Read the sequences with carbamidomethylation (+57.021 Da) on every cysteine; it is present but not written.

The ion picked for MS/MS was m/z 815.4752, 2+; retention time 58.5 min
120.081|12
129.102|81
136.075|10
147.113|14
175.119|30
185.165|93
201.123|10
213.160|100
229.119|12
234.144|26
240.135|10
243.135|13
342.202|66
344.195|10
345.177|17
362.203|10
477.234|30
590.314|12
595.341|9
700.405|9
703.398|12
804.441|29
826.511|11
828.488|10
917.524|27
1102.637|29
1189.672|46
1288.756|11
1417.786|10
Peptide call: VLEVSGKLTLLDQSK (99%)
PTMs: none; Molecular formula: C72H128N18O24; Theoretical neutral mass: 1628.9349 Da; Intensity explained: 90%; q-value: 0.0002; Residues whose order the peaks leave open: V1-L2, G6-K7
Peak identities: y_1-H2O at 129.102, y_1 at 147.113, a_2 at 185.165, int EV-CO at 201.123, b_2 at 213.160, int EV at 229.119, y_2 at 234.144, int LE at 243.135, b_3 at 342.202, y_3-H2O at 344.195, y_3-NH3 at 345.177, y_3 at 362.203, y_4 at 477.234, y_5 at 590.314, y_11++ at 595.341, y_13-H2O++ at 700.405, y_6 at 703.398, y_7 at 804.441, b_8 at 826.511, y_8 at 917.524, y_10 at 1102.637, y_11 at 1189.672, y_12 at 1288.756, y_13 at 1417.786

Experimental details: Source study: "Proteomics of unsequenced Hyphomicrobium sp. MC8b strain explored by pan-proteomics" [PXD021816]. The sample was sourced from Hyphomicrobium sp. MC8b. Sample details: strain: MC8b; material: cells; medium: mineral minimal medium; time: exponential phase; genome: PRJEB40967. Digestion protease: trypsin. Acquired on Q Exactive HF.